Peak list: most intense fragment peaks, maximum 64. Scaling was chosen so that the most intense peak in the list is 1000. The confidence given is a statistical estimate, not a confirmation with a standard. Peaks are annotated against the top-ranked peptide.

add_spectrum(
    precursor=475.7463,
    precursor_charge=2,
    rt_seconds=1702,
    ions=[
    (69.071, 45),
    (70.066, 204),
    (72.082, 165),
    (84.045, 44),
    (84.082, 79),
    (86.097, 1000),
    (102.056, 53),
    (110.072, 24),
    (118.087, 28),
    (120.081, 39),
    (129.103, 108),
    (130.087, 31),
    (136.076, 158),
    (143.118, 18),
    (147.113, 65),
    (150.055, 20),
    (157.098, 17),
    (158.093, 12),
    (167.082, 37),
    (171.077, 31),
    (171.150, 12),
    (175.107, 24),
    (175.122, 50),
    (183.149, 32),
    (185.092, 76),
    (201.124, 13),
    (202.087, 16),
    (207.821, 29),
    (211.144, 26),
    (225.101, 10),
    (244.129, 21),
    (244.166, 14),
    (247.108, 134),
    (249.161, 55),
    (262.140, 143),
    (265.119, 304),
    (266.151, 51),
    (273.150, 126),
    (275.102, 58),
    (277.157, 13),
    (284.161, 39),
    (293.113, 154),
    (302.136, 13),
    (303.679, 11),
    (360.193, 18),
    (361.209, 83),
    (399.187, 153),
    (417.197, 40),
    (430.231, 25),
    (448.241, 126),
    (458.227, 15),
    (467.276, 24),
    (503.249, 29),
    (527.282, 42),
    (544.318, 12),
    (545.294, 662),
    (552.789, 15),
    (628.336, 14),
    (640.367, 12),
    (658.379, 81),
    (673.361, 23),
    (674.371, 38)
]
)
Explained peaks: 86.097: imm. L/I, 545.294: y5, 265.119: a2, 70.066: imm. P, 72.082: imm. V, 136.076: imm. Y, 293.113: b2, 399.187: internal-PSVD, 262.140: y2, 273.150: y5^2+, 448.241: y4, 129.103: y1-H2O, 361.209: y3, 658.379: y6, 84.082: imm. K-NH3, 185.092: internal-PS, 147.113: y1, 275.102: b2-H2O, 249.161: internal-YI-CO, 102.056: a1, 266.151: internal-PSV-H2O, 84.045: imm. E-H2O, 527.282: y5-H2O, 284.161: internal-PSV, 167.082: internal-PS-H2O, 183.149: internal-IP-CO, 130.087: y1-NH3, 503.249: b4, 211.144: internal-IP, 430.231: y4-H2O, 244.129: y2-H2O, 157.098: internal-PS-CO, 302.136: internal-SVD, 277.157: internal-YI, 640.367: y6-H2O
Rank 1: EYIPSVDK
Est. probability: 99%
Modified residues: none
Intensity explained: 85%
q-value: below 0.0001
Residues the ladder does not order: E1-Y2

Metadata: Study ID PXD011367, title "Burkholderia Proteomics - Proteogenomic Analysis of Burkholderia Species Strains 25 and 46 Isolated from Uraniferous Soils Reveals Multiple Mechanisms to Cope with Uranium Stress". Organism of origin: Burkholderia sp. H5.7(2011). Conditions of this sample: strain: SRS-46; genome: SAMN08567954; material: cells; treatment: untreated (no uranium); dose: 0 µM uranium; time: 1 day; medium: 4 M medium with 0.04% yeast extract. Proteins were subjected to digestion with trypsin. The instrument used was Q Exactive.